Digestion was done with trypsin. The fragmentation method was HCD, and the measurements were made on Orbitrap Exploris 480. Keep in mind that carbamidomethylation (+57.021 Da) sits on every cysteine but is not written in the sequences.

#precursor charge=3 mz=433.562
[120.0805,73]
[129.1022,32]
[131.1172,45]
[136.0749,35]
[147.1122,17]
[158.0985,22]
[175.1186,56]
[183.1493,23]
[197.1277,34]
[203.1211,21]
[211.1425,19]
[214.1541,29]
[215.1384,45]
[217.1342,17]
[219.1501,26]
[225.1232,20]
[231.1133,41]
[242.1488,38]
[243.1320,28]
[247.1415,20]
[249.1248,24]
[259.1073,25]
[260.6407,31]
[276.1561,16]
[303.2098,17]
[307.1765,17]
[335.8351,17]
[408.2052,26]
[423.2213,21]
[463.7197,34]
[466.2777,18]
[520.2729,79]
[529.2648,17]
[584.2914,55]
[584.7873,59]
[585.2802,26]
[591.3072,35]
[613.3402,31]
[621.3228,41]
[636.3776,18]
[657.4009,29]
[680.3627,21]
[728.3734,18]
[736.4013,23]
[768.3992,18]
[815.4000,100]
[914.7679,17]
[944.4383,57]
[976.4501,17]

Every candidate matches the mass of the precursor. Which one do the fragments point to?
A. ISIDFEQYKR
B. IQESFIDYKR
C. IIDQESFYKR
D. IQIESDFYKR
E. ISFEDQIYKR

Candidate D, IQIESDFYKR. For the b and y ions, the match counts are 3 for A, 5 for B, 5 for C, 11 for D and 3 for E.

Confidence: 99%
Peak identities:
ion	m/z
F immonium	120.0805
Y immonium	136.0749
y_1	175.1186
a_2	214.1541
internal IE-CO	215.1384
b_2-NH3	225.1232
b_2	242.1488
internal IE	243.1320
y_2	303.2098
y_4++	307.1765
y_6++	408.2052
y_7-H2O++	463.7197
y_3	466.2777
y_8-H2O++	520.2729
y_8++	529.2648
y_9-H2O++	584.2914
y_9-NH3++	584.7873
y_4	613.3402
y_5	728.3734
y_6	815.4000
y_7	944.4383